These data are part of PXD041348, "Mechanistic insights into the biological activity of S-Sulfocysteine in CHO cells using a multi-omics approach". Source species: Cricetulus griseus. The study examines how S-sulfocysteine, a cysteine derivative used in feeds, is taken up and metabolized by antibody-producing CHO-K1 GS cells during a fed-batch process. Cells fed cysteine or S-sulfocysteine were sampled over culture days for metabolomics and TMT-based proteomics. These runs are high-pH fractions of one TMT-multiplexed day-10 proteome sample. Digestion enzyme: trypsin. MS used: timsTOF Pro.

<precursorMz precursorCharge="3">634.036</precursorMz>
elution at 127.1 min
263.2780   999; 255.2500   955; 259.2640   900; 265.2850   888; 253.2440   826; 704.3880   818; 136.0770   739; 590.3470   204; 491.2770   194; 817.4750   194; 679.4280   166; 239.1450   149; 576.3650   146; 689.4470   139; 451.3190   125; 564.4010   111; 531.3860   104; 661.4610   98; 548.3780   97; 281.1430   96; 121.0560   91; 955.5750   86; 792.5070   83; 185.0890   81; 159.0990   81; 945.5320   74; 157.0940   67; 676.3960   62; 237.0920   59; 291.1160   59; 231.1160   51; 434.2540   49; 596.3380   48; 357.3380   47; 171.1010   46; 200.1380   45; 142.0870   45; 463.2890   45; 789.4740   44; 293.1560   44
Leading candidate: (tmtpro)-EGVNIQYLDLK(tmtpro)
Confidence in the match: near certain
Other contenders: none
Mods: a TMTpro tag on the N-terminus and a TMTpro tag on K11; Bond coverage: 10 of 10; Order taken from the database: none
Peak labels: 136.0770 -> Imm-Y; 434.2540 -> b1+; 451.3190 -> y1+; 463.2890 -> a2+; 491.2770 -> b2+; 564.4010 -> y2+; 590.3470 -> b3+; 676.3960 -> a4+; 679.4280 -> y3+; 704.3880 -> b4+; 789.4740 -> a5+; 792.5070 -> y4+; 817.4750 -> b5+; 945.5320 -> b6+; 955.5750 -> y5+